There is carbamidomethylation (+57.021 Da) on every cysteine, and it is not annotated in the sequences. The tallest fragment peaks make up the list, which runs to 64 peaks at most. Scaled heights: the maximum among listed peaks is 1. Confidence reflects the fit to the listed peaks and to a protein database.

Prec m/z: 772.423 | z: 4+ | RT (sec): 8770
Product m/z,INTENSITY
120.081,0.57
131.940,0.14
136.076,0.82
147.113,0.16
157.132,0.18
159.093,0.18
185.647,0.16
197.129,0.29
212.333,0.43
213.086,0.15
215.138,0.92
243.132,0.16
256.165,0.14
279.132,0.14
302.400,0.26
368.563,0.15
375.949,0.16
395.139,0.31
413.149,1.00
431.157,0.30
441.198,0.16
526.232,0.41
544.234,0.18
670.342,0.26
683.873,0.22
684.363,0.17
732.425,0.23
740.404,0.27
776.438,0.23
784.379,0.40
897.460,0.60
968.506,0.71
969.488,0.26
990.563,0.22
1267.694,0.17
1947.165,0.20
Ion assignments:
- 136.076: imm(Y)
- 147.113: y1
- 215.138: a2
- 243.132: b2
- 256.165: internal AIA
- 670.342: y6
- 683.873: b13^2
- 684.363: b13^2 13C
- 784.379: y7
- 897.460: y8
- 968.506: y9
Interpretation: EIPDPSSINAKTLELLVNAIAINSAYTTK (prob. 0.90)
Formula: C137H228N34O46; Backbone bonds with an ion: 7 of 28; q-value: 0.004; Neutral mass: 3085.663 Da; Order taken from the database: E1-I2, P3-L13, E14-I20, S24-T28

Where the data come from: Organisms in this study: Mus musculus and Rattus norvegicus. The sample: material: brain membrane fraction; treatment: none (input membranes); method: Q Exactive HF-X, HCD top25. The protein sample was treated with trypsin for digestion. MS/MS fragmentation: HCD.